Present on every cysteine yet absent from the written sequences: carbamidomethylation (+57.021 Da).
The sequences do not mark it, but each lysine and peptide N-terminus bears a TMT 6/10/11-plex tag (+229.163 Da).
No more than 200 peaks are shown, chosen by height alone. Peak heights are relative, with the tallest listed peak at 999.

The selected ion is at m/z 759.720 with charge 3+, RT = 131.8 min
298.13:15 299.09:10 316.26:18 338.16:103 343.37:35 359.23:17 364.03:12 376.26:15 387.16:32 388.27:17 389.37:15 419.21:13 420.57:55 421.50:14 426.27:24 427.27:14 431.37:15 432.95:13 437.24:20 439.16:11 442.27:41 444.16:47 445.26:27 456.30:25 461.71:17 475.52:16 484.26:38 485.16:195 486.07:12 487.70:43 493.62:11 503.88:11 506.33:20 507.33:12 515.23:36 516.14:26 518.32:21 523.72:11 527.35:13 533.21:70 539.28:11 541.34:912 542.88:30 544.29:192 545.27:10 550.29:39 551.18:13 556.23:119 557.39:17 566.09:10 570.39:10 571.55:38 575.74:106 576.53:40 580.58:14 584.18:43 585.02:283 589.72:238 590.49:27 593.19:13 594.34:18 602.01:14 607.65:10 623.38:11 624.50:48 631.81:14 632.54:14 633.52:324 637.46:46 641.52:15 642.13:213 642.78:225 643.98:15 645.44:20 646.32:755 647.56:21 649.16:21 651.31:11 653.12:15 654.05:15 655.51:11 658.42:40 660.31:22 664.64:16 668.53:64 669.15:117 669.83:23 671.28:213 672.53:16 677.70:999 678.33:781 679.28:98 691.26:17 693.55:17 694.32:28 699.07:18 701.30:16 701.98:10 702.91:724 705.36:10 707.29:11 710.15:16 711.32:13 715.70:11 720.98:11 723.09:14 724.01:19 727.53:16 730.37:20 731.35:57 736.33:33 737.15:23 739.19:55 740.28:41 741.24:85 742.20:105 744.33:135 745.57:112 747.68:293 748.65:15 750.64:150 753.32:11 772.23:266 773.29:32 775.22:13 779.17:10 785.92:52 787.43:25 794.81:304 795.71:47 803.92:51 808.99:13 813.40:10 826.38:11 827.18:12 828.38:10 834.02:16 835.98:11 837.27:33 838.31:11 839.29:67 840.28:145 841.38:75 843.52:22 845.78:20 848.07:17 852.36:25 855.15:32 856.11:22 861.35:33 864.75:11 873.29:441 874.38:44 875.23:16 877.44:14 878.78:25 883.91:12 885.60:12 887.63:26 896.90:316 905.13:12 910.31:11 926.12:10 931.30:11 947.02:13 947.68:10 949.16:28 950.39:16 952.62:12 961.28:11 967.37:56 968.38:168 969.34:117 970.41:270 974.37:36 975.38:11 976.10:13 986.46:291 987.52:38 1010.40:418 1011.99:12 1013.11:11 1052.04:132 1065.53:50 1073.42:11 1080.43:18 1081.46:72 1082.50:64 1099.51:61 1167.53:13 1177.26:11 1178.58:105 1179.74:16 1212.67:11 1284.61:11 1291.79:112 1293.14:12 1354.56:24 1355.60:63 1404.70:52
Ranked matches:
#1 ILDSSCCLLITTDAFYR (confidence 99%)
Chemical formula: C97[13C]4H162N23[15N]O31S2 | Intensity explained: 43% | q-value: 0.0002 | Observed mass: 2276.138 Da | Residues whose order the peaks leave open: I1-L2, D3-S4, S5-C7
Peak annotations: 541.34 y9-H2O++; 646.32 b9++; 702.91 b10++; 873.29 y7+; 896.90 b14++; 794.81 b12-H2O++; 986.46 y8+; 970.41 b15++; 772.23 y6+; 589.72 b8++; 671.28 y5+; 485.16 y3+; 968.38 y16++ or y8-H2O+; 744.33 b11-H2O++; 1052.04 b16++; 556.23 y4+; 1178.58 b8+; 338.16 y2+; 1099.51 y9+; 1404.70 b10+; 803.92 b12++; 1065.53 b7+; 874.38 y7+ isotope; 658.42 b4+; 550.29 y9++; 987.52 y8+ isotope; 861.35 b13++; 773.29 y6+ isotope; 456.30 b2+; 557.39 y4+ isotope; 1179.74 b8+ isotope; 486.07 y3+ isotope

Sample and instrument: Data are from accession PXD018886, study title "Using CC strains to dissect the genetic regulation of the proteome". Source species: Mus musculus. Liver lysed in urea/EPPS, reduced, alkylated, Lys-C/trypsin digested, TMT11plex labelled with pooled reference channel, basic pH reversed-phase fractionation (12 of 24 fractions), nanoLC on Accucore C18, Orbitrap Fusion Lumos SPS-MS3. Conditions of this sample: material: liver; strain: Collaborative Cross inbred strains (mixed); mixed: 10 Collaborative Cross mice of both sexes plus pooled reference channel. Digestion protease: trypsin. Recorded with CID fragmentation (instrument: Orbitrap Fusion Lumos). Fragment tolerance: 0.5 m/z.